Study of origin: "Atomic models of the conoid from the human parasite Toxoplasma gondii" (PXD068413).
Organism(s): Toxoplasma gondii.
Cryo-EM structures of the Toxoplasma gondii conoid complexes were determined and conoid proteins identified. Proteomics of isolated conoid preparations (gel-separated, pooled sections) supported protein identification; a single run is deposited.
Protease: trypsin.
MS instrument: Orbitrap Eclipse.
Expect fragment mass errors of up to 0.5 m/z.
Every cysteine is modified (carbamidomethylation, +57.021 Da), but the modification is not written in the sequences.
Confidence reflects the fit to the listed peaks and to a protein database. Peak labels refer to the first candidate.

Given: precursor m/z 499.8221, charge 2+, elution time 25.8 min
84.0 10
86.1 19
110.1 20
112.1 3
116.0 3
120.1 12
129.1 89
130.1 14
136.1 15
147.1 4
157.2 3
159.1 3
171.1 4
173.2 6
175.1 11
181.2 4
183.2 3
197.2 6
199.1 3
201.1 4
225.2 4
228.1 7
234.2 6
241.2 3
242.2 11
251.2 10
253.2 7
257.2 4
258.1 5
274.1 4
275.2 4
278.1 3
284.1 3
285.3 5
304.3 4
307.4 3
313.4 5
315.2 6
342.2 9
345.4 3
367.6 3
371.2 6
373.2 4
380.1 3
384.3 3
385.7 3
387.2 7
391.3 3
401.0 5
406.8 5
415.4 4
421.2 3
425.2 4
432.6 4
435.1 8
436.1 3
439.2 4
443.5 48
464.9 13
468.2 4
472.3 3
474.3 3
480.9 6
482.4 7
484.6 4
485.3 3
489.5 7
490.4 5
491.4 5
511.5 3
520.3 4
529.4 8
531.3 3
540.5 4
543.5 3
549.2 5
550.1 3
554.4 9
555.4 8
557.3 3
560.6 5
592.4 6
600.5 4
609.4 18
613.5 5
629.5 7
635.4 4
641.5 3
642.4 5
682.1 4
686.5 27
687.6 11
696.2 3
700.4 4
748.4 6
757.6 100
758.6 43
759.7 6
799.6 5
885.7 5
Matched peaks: 175.1 (y1) | 274.1 (y2) | 387.2 (y3) | 251.2 (y4^2+) | 629.5 (y5) | 686.5 (y6) | 757.6 (y7) | 885.7 (y8) | 443.5 (y8^2+) | 242.2 (b2) | 257.2 (y2-NH3) | 225.2 (b2-NH3) | 285.3 (a3) | 342.2 (a4) | 687.6 (y6 M+1) | 758.6 (y7 M+1)
Assignment: LKAGEIIVR
Estimated confidence: near certain, 99%
Other candidates: none in contention
PTMs: none | Calculated monoisotopic mass: 997.6284 Da | Backbone bonds with an ion: 8 of 8